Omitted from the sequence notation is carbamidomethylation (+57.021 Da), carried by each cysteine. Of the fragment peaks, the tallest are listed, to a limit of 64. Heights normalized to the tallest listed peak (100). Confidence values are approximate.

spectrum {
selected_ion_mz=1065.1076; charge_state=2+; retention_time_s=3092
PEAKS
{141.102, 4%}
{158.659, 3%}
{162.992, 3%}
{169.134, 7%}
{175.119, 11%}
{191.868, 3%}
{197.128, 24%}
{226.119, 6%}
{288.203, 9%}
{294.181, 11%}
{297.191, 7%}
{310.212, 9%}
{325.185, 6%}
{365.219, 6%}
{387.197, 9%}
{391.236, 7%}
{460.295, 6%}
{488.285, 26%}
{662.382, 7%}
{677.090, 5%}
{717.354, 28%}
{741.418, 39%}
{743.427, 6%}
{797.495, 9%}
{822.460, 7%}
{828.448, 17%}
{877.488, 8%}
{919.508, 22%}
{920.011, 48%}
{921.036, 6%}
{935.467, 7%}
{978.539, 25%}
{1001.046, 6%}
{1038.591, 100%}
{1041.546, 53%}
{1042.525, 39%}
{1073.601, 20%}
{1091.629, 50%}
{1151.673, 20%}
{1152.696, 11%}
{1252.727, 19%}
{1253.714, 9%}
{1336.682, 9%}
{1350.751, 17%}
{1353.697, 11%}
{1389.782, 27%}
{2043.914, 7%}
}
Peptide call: LLSGLGQAHTLPLSPVQELR
Conf.: good, 90%
PTMs: none
Cleavages seen: 9 of 19
Species: Homo sapiens
Residues whose order the peaks leave open: L1-A8, P12-L13, V16-E18
Peak annotations:
mz,ion
169.134,PV-CO internal
175.119,y1
197.128,PV internal
288.203,y2
325.185,PVQ internal
741.418,y6
743.427,b15(2+)
828.448,y7
877.488,b9
978.539,b10
1038.591,y9
1073.601,b11-H2O
1091.629,b11
1151.673,y10
1252.727,y11
1389.782,y12

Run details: The sample was sourced from Homo sapiens. Tandem mass spectra were obtained by HCD.